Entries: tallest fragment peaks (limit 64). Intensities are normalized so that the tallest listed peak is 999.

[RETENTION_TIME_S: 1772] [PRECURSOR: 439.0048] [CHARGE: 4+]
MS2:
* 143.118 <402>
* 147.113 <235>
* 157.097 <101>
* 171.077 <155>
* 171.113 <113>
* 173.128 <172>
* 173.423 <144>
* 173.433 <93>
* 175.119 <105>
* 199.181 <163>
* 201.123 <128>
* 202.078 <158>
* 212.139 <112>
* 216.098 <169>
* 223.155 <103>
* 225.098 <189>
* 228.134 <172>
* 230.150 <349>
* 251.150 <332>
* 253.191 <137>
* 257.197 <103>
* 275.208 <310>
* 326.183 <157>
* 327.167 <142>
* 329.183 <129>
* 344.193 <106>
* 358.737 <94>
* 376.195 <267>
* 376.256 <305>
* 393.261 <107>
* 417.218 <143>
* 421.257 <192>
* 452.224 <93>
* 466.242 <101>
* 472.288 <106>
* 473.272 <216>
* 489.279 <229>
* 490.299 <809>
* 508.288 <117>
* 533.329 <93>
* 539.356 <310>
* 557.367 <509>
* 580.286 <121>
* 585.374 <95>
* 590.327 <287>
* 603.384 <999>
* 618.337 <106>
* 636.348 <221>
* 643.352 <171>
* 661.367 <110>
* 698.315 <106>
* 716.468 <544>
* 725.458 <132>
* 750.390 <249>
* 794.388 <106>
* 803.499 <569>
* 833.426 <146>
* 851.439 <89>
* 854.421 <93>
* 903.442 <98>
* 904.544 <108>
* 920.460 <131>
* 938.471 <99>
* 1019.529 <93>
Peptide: VGLLHSQNTSLLNTKK
Assignment confidence: 50%
Also possible: VGLLHSQNTSLINTKK 50%
Precursor neutral mass: 1751.990 Da
Peak assignments for the first candidate: 147.113: y1 | 157.097: b2 | 257.197: y2-H2O | 275.208: y2 | 326.183: int(NTK-H2O) | 329.183: int(LNT) | 344.193: int(NTK) | 358.737: y6^2 | 376.256: y3 | 421.257: int(GLLH) | 466.242: int(LHSQ) | 472.288: y4-H2O | 473.272: y4-NH3 | 490.299: y4 | 585.374: y5-H2O | 603.384: y5 | 716.468: y6 | 803.499: y7 | 904.544: y8 | 1019.529: b10-H2O

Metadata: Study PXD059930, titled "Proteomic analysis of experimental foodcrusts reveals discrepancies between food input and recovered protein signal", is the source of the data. The digestion used trypsin. The peptide ions were fragmented by HCD; the mass spectrometer was Orbitrap Fusion.